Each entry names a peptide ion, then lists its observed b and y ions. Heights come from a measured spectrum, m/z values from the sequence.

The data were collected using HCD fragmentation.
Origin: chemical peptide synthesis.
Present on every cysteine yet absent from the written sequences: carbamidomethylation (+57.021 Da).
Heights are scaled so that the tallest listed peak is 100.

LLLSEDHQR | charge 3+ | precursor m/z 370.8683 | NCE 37
175.119 42 y1+
220.622 16 y3++
227.175 12 b2+
278.135 10 y4++
303.178 30 y2+
342.657 4 y5++
386.173 18 y6++
440.236 100 y3+
442.715 2 y7++
555.263 38 y4+
684.306 22 y5+
771.338 64 y6+
884.422 6 y7+

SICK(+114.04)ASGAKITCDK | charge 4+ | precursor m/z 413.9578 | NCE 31
147.113 25 y1+
201.123 35 b2+
262.140 19 y2+
302.150 2 b4++
318.655 4 y5++
327.167 3 y9+++
337.668 2 b5++
361.154 7 b3+
382.702 19 y6++
418.221 10 y7++
422.170 26 y3+
446.731 33 y8++
484.903 33 y12+++
490.247 100 y9++
523.218 100 y4+
525.766 84 y10++
636.302 79 y5+
646.835 6 y11++
726.850 3 y12++
764.397 17 y6+
835.434 4 y7+
892.456 10 y8+
979.488 9 y9+
1050.525 9 y10+

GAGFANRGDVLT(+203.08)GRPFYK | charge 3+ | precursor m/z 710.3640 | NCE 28
129.066 18 b2+
147.113 30 y1+
310.176 16 y2+
473.230 7 b10++
554.297 22 y4+
674.337 8 b7+
767.420 21 y6+
788.397 6 b14++
846.385 100 b9+
863.450 8 y13++
898.968 31 y14++
910.458 9 b16++
945.454 46 b10+
972.502 9 y15++
991.990 24 b17++
1001.013 26 y16++
1058.538 15 b11+
1071.547 6 y7+
1184.631 6 y8+

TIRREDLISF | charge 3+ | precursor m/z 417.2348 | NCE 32
166.086 28 y1+
253.118 8 y2+
328.696 1 b5++
386.209 100 b6++
442.751 27 b7++
499.293 13 b8++
542.809 8 b9++

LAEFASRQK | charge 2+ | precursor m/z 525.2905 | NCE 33
147.113 24 y1+
185.128 68 b2+
275.171 4 y2+
295.174 4 y5++
314.171 26 b3+
368.709 21 y6++
431.272 6 y3+
433.230 30 y7++
461.239 11 b4+
468.749 49 y8++
518.305 39 y4+
589.342 81 y5+
736.410 100 y6+
775.410 6 b7+
865.453 86 y7+
903.468 3 b8+
936.490 46 y8+

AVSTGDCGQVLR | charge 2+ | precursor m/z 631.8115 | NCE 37
171.113 57 b2+
175.119 37 y1+
258.145 9 b3+
288.203 22 y2+
366.695 7 y6++
387.271 20 y3+
424.208 1 y7++
503.243 3 y9++
515.330 10 y4+
572.352 47 y5+
732.382 97 y6+
847.409 33 y7+
904.431 100 y8+
1005.478 37 y9+
1092.510 100 y10+

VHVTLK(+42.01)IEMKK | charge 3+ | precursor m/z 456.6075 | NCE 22
147.113 7 y1+
237.135 33 b2+
275.208 1 y2+
324.691 5 y5++
336.203 7 b3+
360.724 17 b6++
406.248 8 y3+
409.744 7 y6++
417.266 2 b7++
437.251 5 b4+
466.286 4 y7++
481.787 1 b8++
516.810 18 y8++
535.291 19 y4+
550.335 7 b5+
566.344 100 y9++
634.873 22 y10++
648.375 23 y5+
720.440 14 b6+
818.480 4 y6+
833.524 2 b7+
931.565 1 y7+
962.567 2 b8+

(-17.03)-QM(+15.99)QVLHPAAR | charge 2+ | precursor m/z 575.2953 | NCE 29
175.119 6 y1+
246.156 3 y2+
259.075 7 b2+
276.156 5 y5++
317.193 3 y3+
332.698 3 y6++
382.232 4 y7++
387.133 33 b3+
414.246 100 y4+
446.262 4 y8++
486.202 33 b4+
551.305 57 y5+
599.286 6 b5+
664.389 35 y6+
736.345 19 b6+
763.457 7 y7+
891.516 2 y8+
975.472 2 b9+

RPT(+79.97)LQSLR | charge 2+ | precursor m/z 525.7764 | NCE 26
175.119 17 y1+
254.161 100 b2+
288.203 4 y2+
375.235 9 y3+
435.175 7 b3+
503.294 14 y4+
548.259 4 b4+
616.378 63 y5+
676.318 10 b5+
763.350 3 b6+
797.392 32 y6+
876.434 3 b7+

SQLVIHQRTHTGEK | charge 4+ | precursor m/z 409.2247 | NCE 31
147.113 15 y1+
216.098 35 b2+
276.155 3 y2+
286.145 1 y5++
329.182 5 b3+
333.177 11 y3+
365.188 23 y9+++
402.883 22 y10+++
414.720 4 y7++
434.225 13 y4+
435.906 19 y11+++
473.600 21 y12+++
478.749 32 y8++
547.279 100 y9++
571.283 3 y5+
603.821 90 y10++
653.355 34 y11++
672.331 3 y6+
828.432 4 y7+
956.491 8 y8+
1093.550 1 y9+

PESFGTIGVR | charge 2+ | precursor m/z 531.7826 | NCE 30
175.119 6 y1+
227.103 44 b2+
314.135 16 b3+
331.209 7 y3+
444.293 5 y4+
461.203 2 b4+
545.341 6 y5+
602.362 29 y6+
749.430 22 y7+
836.462 100 y8+
965.505 42 y9+